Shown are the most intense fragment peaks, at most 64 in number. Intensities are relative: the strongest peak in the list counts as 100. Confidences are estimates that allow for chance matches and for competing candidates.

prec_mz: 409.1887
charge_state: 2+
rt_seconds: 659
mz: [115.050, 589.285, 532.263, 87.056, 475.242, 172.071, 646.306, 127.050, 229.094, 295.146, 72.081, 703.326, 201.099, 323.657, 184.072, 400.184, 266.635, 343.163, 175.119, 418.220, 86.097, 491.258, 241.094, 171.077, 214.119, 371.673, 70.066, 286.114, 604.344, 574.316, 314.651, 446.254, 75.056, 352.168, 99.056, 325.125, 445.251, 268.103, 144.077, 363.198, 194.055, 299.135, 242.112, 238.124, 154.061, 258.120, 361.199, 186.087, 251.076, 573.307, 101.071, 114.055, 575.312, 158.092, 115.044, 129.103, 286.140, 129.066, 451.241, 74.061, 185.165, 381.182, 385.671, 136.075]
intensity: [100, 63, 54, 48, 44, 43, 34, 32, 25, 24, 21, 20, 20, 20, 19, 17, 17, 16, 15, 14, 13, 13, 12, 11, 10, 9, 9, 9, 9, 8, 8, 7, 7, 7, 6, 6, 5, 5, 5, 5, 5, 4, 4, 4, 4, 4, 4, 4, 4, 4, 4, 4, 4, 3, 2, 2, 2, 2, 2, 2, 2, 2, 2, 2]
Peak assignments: y1 +R at 175.119, y2 +W at 361.199, y3 +G at 418.220, y4 +G at 475.242, y5 +G at 532.263, y5^2 at 266.635, y6 +G at 589.285, y6^2 at 295.146, y7 +G at 646.306, y7^2 at 323.657, y8 +G at 703.326, y8^2 at 352.168, b2 +GG at 115.050, b3 +G at 172.071, b4 +G at 229.094, b5 +G at 286.114, y1-NH3 at 158.092, y5-NH3^2 at 258.120, b3-H2O at 154.061, b5-H2O at 268.103, b6-H2O at 325.125, a2 at 87.056, a3 at 144.077, a4 at 201.099, parent-H2O^2 at 400.184
ID: GGGGGGGGWR
How sure: 99%
Alternative assignments: -
Mods: none | Molecular formula: C33H48N14O11 | Error: +0.2 ppm | Explained intensity: 68% | Bonds covered: 8 of 9 | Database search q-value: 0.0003 | Protein match: Transformer-2 protein homolog beta (TRA2B, P62995) | Location: 242-251 | Precursor neutral mass: 816.363 Da | Stretches of unproven order: none

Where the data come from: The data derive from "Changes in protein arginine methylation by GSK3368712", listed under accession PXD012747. The sample was prepared from Homo sapiens. The protease used was trypsin. Fragmentation by HCD.